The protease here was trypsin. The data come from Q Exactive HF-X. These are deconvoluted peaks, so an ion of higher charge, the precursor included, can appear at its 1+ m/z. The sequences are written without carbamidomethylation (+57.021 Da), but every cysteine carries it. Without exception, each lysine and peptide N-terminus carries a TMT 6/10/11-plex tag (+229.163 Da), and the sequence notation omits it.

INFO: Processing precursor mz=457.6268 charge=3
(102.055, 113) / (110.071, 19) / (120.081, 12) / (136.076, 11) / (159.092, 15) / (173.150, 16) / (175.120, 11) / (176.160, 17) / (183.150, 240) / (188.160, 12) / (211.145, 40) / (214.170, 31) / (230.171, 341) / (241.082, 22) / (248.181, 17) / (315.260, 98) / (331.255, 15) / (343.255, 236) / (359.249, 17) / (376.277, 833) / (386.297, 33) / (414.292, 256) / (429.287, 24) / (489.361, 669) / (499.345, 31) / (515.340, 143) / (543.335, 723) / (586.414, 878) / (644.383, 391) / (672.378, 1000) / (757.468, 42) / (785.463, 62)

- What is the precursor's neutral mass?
  By the relation M = (m/z − 1.00728) × 3, M is 1369.859 Da.

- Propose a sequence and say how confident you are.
  LAEEIPLK, firm, 99%

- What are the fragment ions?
  376.28 [y1], 489.36 [y2], 586.41 [y3], 343.26 [b1], 414.29 [b2], 543.34 [b3], 672.38 [b4], 785.46 [b5], 359.25 [y1-17], 315.26 [a1], 386.30 [a2], 515.34 [a3], 644.38 [a4], 757.47 [a5], 183.15 [IP-28 internal], 211.15 [IP internal], 102.06 [immonium E], 230.17 [cleaved tag]